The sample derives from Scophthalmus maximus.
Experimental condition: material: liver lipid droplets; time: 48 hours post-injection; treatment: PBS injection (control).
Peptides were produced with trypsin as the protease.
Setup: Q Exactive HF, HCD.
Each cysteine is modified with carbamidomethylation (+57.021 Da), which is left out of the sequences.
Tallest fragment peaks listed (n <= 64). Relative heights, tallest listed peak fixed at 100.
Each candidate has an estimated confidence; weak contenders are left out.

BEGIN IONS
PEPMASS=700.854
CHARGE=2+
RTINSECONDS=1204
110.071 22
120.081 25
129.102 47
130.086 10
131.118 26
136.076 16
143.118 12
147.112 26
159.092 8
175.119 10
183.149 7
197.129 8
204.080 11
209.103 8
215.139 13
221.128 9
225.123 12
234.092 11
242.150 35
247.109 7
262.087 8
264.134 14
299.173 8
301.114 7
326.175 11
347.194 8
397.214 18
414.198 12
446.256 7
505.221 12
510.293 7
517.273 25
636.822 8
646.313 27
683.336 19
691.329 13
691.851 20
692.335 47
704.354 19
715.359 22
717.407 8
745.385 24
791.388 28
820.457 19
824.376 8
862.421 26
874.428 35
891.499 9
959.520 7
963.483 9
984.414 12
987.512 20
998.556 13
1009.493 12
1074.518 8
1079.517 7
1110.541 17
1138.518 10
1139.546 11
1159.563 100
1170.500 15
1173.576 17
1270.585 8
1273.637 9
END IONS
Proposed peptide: LQGDIEVEGPSTR - 0.99
PTMs: none; Formula: C58H97N17O23; Calculated mass: 1399.6943 Da; Share of listed intensity explained: 37%; Bonds covered: 8 of 12; Species: Scophthalmus maximus
Annotation: 1159.563 = y11, 692.335 = precursor-NH3^2, 874.428 = y8, 242.150 = b2, 646.313 = y6, 517.273 = y5, 745.385 = y7, 691.851 = precursor-H2O^2, 987.512 = y9, 225.123 = b2-NH3, 414.198 = b4, 175.119 = y1, 1270.585 = y12-NH3, 299.173 = b3, 301.114 = internal QGD
Probable co-eluting peptide: QYTFASGSADNIK/2 at m/z 701.33, with 147.112 = y1, 704.354 = y7, 791.388 = y8, 1009.493 = y10, 1110.541 = y11